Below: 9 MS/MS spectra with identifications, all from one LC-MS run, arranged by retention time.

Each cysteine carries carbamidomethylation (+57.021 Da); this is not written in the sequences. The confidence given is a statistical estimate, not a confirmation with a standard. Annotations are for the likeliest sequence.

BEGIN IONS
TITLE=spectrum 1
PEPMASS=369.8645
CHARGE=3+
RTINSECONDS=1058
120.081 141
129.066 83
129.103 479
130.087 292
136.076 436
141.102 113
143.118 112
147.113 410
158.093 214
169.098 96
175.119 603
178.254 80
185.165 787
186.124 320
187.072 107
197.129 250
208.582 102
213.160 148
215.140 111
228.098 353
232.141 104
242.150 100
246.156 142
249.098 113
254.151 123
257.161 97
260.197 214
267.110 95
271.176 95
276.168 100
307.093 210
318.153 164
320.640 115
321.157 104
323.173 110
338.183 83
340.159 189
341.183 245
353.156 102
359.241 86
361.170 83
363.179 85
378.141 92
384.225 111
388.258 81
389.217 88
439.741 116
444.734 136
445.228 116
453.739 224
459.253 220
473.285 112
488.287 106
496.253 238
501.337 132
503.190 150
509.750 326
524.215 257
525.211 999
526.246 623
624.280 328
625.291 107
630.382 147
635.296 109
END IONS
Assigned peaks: 129.103 [y1-H2O], 130.087 [y1-NH3], 147.113 [y1], 260.197 [y2], 384.225 [y6^2+], 388.258 [y3], 439.741 [y7-H2O^2+], 501.337 [y4], 630.382 [y5]
Candidates, best first:
  NPEHELQIK - 90%
Intensity explained: 15% | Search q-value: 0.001 | Residues whose order the peaks leave open: N1-E3

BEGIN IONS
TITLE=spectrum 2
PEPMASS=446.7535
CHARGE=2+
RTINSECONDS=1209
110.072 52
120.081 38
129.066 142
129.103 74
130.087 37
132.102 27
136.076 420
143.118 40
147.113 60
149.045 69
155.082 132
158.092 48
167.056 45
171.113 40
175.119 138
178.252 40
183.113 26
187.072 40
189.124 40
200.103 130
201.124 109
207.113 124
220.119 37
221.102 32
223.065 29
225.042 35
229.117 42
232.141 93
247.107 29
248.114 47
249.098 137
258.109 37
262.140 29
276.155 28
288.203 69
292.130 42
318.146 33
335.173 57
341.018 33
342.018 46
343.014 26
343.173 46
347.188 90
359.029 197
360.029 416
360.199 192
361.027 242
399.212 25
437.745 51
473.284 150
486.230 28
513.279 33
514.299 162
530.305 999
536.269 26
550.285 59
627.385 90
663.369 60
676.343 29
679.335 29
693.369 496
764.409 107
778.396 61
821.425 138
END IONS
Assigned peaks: 110.072 [H immonium], 158.092 [y1-NH3], 175.119 [y1], 248.114 [b2-H2O], 249.098 [b2-NH3], 288.203 [y2], 437.745 [p-H2O^2+], 514.299 [y4], 627.385 [y5]
Candidates, best first:
  QHLPELR - 90%
Intensity explained: 12% | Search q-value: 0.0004 | Residues whose order the peaks leave open: Q1-H2, P4-E5
Likely also present: AGAYGIQGR (2+), giving 129.066 [b2], 200.103 [b3], 232.141 [y2], 360.199 [y3], 473.284 [y4], 530.305 [y5], 693.369 [y6], 764.409 [y7], 821.425 [y8]

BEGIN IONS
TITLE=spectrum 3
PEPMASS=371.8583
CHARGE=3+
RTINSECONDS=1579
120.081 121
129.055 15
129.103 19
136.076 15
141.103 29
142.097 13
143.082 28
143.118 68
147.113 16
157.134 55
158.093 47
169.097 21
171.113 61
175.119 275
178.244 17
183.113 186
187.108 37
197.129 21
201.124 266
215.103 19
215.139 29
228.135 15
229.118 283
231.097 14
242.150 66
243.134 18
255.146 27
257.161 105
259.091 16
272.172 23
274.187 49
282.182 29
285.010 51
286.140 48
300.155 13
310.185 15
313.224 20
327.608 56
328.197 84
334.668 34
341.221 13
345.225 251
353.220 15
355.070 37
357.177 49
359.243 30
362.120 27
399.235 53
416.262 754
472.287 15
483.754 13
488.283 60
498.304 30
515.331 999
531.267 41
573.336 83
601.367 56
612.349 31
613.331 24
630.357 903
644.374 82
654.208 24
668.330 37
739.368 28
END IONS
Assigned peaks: 120.081 [F immonium], 158.093 [y1-NH3], 175.119 [y1], 255.146 [y2-NH3], 272.172 [y2], 334.668 [y5^2+], 483.754 [y9^2+], 531.267 [y4], 668.330 [y5], 739.368 [y6]
Candidates, best first:
  FGGLAHQMPR - 90%
Intensity explained: 11% | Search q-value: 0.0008 | Residues whose order the peaks leave open: G2-L4, Q7-M8

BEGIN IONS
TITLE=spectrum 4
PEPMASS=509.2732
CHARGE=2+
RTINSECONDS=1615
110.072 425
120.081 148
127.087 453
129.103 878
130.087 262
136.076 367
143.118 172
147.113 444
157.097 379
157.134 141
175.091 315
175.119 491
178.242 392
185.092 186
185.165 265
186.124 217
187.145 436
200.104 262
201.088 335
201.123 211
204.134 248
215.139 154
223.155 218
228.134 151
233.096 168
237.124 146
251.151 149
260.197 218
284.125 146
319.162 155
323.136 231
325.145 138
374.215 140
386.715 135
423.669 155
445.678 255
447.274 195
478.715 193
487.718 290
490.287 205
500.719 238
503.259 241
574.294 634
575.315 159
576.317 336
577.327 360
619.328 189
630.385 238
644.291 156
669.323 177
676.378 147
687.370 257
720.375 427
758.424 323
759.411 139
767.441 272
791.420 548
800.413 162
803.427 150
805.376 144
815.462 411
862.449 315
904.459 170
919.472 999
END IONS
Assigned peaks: 129.103 [y1-H2O], 130.087 [y1-NH3], 147.113 [y1], 175.091 [a2], 630.385 [y6], 815.462 [y8]
Candidates, best first:
  AMNAGVEVVK - 90%
Intensity explained: 14% | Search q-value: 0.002 | Residues whose order the peaks leave open: A1-M2, N3-A4, G5-V9

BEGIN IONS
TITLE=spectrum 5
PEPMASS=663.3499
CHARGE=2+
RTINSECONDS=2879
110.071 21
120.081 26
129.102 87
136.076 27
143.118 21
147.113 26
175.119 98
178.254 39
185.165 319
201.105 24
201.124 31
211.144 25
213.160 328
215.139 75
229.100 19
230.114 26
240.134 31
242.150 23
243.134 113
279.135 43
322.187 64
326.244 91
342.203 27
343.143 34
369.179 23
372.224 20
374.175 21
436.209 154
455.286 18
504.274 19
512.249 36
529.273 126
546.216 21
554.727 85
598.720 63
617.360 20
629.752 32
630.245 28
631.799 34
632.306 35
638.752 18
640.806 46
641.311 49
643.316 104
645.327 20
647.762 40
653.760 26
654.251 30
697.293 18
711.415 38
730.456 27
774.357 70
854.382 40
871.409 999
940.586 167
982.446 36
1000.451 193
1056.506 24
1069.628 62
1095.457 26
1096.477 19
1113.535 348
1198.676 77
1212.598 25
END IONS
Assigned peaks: 175.119 [y1], 185.165 [a2], 201.105 [internal PM-CO], 213.160 [b2], 215.139 [internal LE-CO], 229.100 [internal PM], 243.134 [internal LE], 326.244 [b3], 342.203 [internal VLE], 343.143 [internal PMN], 436.209 [y7^2+], 455.286 [b4], 512.249 [y4-NH3], 529.273 [y4], 643.316 [y5], 697.293 [internal PMNPQE], 774.357 [y6], 854.382 [y7-NH3], 871.409 [y7], 982.446 [y8-H2O], 1000.451 [y8], 1113.535 [y9], 1212.598 [y10]
Candidates, best first:
  IVLEPMNPQER - 99%
Intensity explained: 68% | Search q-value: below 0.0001 | Residues whose order the peaks leave open: P8-E10

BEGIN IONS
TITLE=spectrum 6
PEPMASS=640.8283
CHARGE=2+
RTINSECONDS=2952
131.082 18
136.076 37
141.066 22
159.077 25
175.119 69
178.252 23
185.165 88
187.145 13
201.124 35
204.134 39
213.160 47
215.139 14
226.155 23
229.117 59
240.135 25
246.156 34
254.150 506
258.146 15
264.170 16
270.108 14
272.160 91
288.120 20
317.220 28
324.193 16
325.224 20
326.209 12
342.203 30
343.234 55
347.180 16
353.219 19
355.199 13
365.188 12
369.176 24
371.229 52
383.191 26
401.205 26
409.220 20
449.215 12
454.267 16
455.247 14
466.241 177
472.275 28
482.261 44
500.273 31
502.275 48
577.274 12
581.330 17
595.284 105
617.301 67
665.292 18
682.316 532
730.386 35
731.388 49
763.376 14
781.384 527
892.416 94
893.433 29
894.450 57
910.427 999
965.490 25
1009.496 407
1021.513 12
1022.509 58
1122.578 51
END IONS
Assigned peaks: 131.082 [a2], 136.076 [Y immonium], 141.066 [b2-H2O], 159.077 [b2], 175.119 [y1], 185.165 [internal LV-CO], 187.145 [internal TL-CO], 201.124 [internal VE-CO], 213.160 [internal LV], 215.139 [internal TL], 229.117 [internal VE], 246.156 [y2], 254.150 [b3-H2O], 272.160 [b3], 324.193 [internal LVE-H2O], 342.203 [internal LVE], 343.234 [a4], 353.219 [b4-H2O], 371.229 [b4], 409.220 [y3], 449.215 [y4-NH3], 466.241 [y4], 472.275 [a5], 482.261 [b5-H2O], 500.273 [b5], 577.274 [y5-H2O], 581.330 [b6-H2O], 595.284 [y5], 665.292 [y6-NH3], 682.316 [y6], 763.376 [y7-H2O], 781.384 [y7], 892.416 [y8-H2O], 910.427 [y8], 1009.496 [y9], 1122.578 [y10]
Candidates, best first:
  GTLVEVSEGYAR - 99%
Intensity explained: 85% | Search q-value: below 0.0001 | Residues whose order the peaks leave open: G1-T2
Likely also present: GSIGAYLDANAAR (2+), giving 258.146 [b3], 502.275 [y5], 617.301 [y6], 730.386 [y7], 1021.513 [y10]

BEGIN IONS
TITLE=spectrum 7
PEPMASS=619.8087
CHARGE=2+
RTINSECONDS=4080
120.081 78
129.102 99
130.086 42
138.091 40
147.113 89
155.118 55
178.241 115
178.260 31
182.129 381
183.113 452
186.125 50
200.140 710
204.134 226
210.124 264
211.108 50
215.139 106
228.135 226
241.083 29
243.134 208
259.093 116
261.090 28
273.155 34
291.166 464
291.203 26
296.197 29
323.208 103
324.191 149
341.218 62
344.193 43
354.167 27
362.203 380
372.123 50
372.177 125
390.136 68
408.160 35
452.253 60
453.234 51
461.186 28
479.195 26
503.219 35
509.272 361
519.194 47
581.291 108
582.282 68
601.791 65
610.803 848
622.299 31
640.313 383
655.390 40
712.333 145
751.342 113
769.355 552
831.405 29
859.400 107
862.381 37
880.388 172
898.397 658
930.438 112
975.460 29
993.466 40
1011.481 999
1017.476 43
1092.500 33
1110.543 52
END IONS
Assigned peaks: 120.081 [F immonium], 129.102 [y1-H2O], 130.086 [y1-NH3], 147.113 [y1], 186.125 [y2-H2O], 200.140 [a2], 204.134 [y2], 210.124 [b2-H2O], 211.108 [b2-NH3], 215.139 [internal LE-CO], 228.135 [b2], 241.083 [internal EE-H2O], 243.134 [internal LE], 259.093 [internal EE], 261.090 [internal EM], 273.155 [y3-H2O], 291.166 [y3], 323.208 [b3-H2O], 324.191 [b3-NH3], 341.218 [b3], 344.193 [y4-H2O], 354.167 [internal LEE-H2O], 362.203 [y4], 372.123 [internal EEM-H2O], 372.177 [internal LEE], 390.136 [internal EEM], 408.160 [internal EMF], 452.253 [b4-H2O], 453.234 [b4-NH3], 479.195 [internal EMFA], 503.219 [internal LEEM], 509.272 [y5], 581.291 [b5-H2O], 582.282 [b5-NH3], 610.803 [p-H2O^2+], 622.299 [y6-H2O], 640.313 [y6], 712.333 [b6-H2O], 751.342 [y7-H2O], 769.355 [y7], 859.400 [b7-H2O], 880.388 [y8-H2O], 898.397 [y8], 930.438 [b8-H2O], 993.466 [y9-H2O], 1011.481 [y9], 1017.476 [b9-H2O], 1092.500 [b10], 1110.543 [y10]
Candidates, best first:
  QVLEEMFASGK - 99%
Intensity explained: 86% | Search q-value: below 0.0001 | Residues whose order the peaks leave open: none

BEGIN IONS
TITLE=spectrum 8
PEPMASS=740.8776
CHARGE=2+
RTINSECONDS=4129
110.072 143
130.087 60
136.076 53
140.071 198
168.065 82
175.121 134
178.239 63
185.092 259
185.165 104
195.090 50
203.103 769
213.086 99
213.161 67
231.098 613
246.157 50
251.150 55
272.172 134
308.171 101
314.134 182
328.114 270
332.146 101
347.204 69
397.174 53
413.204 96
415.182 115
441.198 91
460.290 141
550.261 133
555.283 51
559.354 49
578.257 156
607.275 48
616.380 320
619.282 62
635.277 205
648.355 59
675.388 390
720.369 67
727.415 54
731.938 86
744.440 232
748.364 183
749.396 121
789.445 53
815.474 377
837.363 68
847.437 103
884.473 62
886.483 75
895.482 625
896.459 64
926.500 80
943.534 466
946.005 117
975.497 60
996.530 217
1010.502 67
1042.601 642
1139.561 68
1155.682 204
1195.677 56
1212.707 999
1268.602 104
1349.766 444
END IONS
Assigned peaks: 175.121 [y1], 185.165 [a2], 213.161 [b2], 246.157 [y2], 648.355 [y6], 749.396 [y7], 896.459 [y8], 1010.502 [y9], 1139.561 [y10], 1268.602 [y11]
Candidates, best first:
  LVEENFTTAVMAR - 90%
Intensity explained: 7% | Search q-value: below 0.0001 | Residues whose order the peaks leave open: L1-V2, T8-M11
Likely also present: TETTPDDIHGIVQAQGVLTAR (3+), giving 231.098 [b2], 332.146 [b3], 347.204 [y3], 460.290 [y4], 616.380 [y6], 744.440 [y7], 815.474 [y8], 943.534 [y9], 1042.601 [y10], 1155.682 [y11], 1212.707 [y12], 1349.766 [y13]

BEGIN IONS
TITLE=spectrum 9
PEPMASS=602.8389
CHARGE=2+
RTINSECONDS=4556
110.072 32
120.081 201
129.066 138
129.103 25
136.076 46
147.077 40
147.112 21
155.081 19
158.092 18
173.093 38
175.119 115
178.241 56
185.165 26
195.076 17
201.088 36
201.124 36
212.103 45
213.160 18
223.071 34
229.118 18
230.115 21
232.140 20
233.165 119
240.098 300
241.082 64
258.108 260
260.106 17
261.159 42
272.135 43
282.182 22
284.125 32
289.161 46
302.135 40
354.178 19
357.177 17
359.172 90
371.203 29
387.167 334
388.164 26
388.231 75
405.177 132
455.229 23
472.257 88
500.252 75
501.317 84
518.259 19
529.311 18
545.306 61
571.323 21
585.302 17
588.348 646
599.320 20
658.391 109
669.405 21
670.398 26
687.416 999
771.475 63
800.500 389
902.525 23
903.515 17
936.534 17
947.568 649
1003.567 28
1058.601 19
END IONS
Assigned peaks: 120.081 [F immonium], 158.092 [y1-NH3], 175.119 [y1], 185.165 [internal IV-CO], 201.124 [internal SL], 213.160 [internal IV], 230.115 [a2], 233.165 [internal FI-CO], 240.098 [b2-H2O], 241.082 [b2-NH3], 258.108 [b2], 261.159 [internal FI], 272.135 [y2-NH3], 289.161 [y2], 371.203 [y3-NH3], 387.167 [b3-H2O], 388.231 [y3], 405.177 [b3], 500.252 [b4-H2O], 501.317 [y4], 518.259 [b4], 529.311 [y9-H2O^2+], 571.323 [y5-NH3], 588.348 [y5], 599.320 [b5-H2O], 669.405 [y6-H2O], 687.416 [y6], 800.500 [y7], 947.568 [y8], 1058.601 [y9-NH3]
Candidates, best first:
  EQFIVSLVNR - 99%
Intensity explained: 79% | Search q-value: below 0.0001 | Source protein: Uncharacterized protein (Moth_1746, Q2RHP2) | Position in protein: 21-30 | Residues whose order the peaks leave open: E1-Q2

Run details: Species: Moorella thermoacetica ATCC 39073. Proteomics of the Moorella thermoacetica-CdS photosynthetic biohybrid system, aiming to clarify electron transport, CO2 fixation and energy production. The sample: strain: ATCC 39073. Cleaved with trypsin. Data were collected with HCD fragmentation on Orbitrap Fusion Lumos.